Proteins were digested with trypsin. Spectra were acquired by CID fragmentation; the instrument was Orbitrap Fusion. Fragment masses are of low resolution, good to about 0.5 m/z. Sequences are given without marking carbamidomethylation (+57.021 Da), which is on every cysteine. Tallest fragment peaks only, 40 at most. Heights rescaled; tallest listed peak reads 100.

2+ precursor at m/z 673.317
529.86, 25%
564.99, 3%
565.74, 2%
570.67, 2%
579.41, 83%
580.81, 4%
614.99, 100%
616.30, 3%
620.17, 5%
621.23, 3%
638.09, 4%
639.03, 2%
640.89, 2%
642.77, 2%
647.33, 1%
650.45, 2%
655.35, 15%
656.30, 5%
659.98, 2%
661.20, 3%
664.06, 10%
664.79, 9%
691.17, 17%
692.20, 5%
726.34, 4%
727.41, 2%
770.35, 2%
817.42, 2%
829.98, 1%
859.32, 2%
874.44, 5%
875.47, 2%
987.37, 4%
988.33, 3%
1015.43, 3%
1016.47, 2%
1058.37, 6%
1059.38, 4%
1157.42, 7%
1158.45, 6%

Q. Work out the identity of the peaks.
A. 620.17 = b5; 621.23 = b5 isotope; 655.35 = y7; 656.30 = y7 isotope; 664.06 = parent-H2O 2+; 691.17 = b6; 692.20 = b6 isotope; 726.34 = y8; 727.41 = y8 isotope; 859.32 = b8; 987.37 = b9; 988.33 = b9 isotope; 1015.43 = y10; 1016.47 = y10 isotope; 1058.37 = b10; 1059.38 = b10 isotope; 1157.42 = b11; 1158.45 = b11 isotope

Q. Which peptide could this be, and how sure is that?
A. CAVCEAPAQAVAV
Assignment confidence: 99%
Could also be: nothing close

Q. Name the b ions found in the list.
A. b5, b6, b8, b9, b10 and b11.

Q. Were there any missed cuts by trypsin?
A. Missed sites: 0.

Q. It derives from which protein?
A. Collagen alpha-4(IV) chain (COL4A4, P53420), residues 1566 to 1578.